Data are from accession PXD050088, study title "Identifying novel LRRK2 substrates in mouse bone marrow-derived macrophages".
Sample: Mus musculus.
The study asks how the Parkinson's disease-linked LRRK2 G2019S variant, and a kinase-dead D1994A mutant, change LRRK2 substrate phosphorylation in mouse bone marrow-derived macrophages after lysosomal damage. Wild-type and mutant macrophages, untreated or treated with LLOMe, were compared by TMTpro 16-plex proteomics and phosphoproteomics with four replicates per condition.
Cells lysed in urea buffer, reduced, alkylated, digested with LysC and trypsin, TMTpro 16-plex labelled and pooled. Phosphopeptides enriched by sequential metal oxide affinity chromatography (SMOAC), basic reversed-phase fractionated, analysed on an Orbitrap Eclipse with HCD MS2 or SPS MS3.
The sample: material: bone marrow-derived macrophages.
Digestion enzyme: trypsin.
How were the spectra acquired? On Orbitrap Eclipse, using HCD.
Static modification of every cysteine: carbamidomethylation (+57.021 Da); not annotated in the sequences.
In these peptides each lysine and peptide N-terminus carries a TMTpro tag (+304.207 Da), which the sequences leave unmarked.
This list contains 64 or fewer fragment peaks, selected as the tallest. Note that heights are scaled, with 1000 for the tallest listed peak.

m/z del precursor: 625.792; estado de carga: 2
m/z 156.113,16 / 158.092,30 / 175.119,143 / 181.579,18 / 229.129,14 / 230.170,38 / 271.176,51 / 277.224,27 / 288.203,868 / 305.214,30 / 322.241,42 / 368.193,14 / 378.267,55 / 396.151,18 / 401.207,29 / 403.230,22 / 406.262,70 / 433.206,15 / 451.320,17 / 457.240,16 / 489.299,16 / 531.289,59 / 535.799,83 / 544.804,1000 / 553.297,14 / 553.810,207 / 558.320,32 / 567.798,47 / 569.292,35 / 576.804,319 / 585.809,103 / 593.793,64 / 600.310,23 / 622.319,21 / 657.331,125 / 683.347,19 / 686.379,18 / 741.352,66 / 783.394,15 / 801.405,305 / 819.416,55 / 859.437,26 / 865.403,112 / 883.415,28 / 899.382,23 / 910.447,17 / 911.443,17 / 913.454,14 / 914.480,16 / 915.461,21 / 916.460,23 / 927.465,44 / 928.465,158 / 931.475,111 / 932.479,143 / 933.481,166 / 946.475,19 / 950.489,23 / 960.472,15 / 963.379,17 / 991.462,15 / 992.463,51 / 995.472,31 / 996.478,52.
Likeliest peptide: TM(+15.99)S(+79.97)QDLR
Posterior probability: 99%
PTMs: oxidation on M2 and phosphorylation on S3
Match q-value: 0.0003
From protein: Rho GTPase-activating protein 25 (Arhgap25, Q8BYW1)
Organism: Mus musculus
Observed mass: 1249.569 Da
Stretches of unproven order: none
Annotation: 158.092: y1-NH3, 175.119: y1, 271.176: y2-NH3, 288.203: y2, 305.214: intact tag, 378.267: a1, 403.230: y3, 406.262: b1, 489.299: b2-CH4SO, 531.289: y4, 553.297: b2, 576.804: precursor-H3PO4++, 593.793: precursor-CH4SO++, 600.310: y5-H3PO4, 622.319: b3-H3PO4, 865.403: b5-H3PO4, 899.382: b5-CH4SO, 963.379: b5